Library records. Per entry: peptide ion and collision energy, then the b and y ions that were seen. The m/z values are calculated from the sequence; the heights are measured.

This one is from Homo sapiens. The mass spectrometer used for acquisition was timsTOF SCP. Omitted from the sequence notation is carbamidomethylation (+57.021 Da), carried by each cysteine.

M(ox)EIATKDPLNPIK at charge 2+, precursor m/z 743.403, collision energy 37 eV
260.197:64 [y_2]
277.085:88 [b_2]
357.250:100 [y_3]
390.169:100 [b_3]
461.206:58 [b_4]
471.293:76 [y_4]
562.254:41 [b_5]
681.429:90 [y_6]
690.349:36 [b_6]
796.456:61 [y_7]
805.376:68 [b_7]
1015.513:46 [b_9]
1025.599:47 [y_9]
1096.636:50 [y_10]
1129.556:47 [b_10]

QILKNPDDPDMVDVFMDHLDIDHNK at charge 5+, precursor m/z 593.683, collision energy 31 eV
242.150:60 [b_2]
257.124:59 [y_4++]
261.156:66 [y_2]
398.215:72 [y_3]
427.722:73 [y_7++]
462.743:57 [b_8++]
483.329:59 [b_4]
496.251:60 [y_8++]
513.242:45 [y_4]
553.765:51 [y_9++]
568.783:70 [b_10++]
597.372:41 [b_5]
619.285:73 [y_10++]
626.326:53 [y_5]
634.303:43 [b_11++]
692.819:100 [y_11++]
741.351:48 [b_13++]
741.353:56 [y_6]
742.354:70 [y_12++]
799.867:48 [y_13++]
809.452:22 [b_7]
849.401:49 [y_14++]
854.437:49 [y_7]
914.921:51 [y_15++]
924.479:33 [b_8]
991.496:22 [y_8]
1106.522:37 [y_9]
1136.558:27 [b_10]
1267.599:14 [b_11]
1384.631:38 [y_11]

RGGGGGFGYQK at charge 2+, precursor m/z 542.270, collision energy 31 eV
438.235:90 [y_3]
495.256:65 [y_4]
589.284:64 [b_7]
646.306:78 [b_8]
756.367:75 [y_7]
809.369:68 [b_9]
937.427:100 [b_10]

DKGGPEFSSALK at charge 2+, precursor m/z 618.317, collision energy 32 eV
260.197:46 [y_2]
358.172:62 [b_4]
418.266:28 [y_4]
505.298:55 [y_5]
584.267:89 [b_6]
652.366:100 [y_6]
731.336:84 [b_7]
818.368:55 [b_8]
878.462:49 [y_8]
905.400:46 [b_9]
935.483:45 [y_9]
976.437:57 [b_10]
992.505:36 [y_10]
1089.521:55 [b_11]

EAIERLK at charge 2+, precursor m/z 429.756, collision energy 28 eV
260.197:19 [y_2]
314.171:24 [b_3]
416.298:59 [y_3]
545.341:100 [y_4]
599.315:28 [b_5]
658.425:68 [y_5]
712.399:20 [b_6]
729.462:46 [y_6]

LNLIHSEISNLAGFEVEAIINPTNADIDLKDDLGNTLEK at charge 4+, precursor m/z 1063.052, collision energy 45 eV
591.361:95 [b_5]
681.872:84 [b_13++]
774.436:37 [y_7]
819.928:66 [b_15++]
933.983:50 [b_17++]
969.502:77 [b_18++]
986.497:69 [y_18++]
1043.519:85 [y_19++]
1100.061:100 [y_20++]
1156.603:76 [y_21++]
1234.679:34 [b_11]
1295.679:7 [b_24++]

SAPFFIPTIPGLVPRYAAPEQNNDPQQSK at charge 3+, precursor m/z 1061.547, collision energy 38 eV
403.198:78 [b_4]
550.266:72 [b_5]
587.315:62 [y_5]
663.350:100 [b_6]
1260.646:60 [y_23++]

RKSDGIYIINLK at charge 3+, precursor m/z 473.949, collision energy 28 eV
372.235:51 [b_3]
374.240:23 [y_3]
467.261:73 [b_8++]
467.292:17 [y_8++]
487.262:33 [b_4]
487.324:100 [y_4]
544.284:7 [b_5]
600.408:22 [y_5]
657.368:16 [b_6]
763.471:42 [y_6]
820.431:43 [b_7]
933.515:49 [b_8]

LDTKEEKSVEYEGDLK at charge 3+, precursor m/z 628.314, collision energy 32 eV
229.118:82 [b_2]
260.197:61 [y_2]
375.224:46 [y_3]
458.261:74 [b_4]
561.288:47 [y_5]
584.298:57 [y_10++]
587.304:51 [b_5]
777.388:100 [y_13++]
812.373:55 [b_14++]
868.915:27 [b_15++]
885.426:5 [y_15++]
952.462:73 [y_8]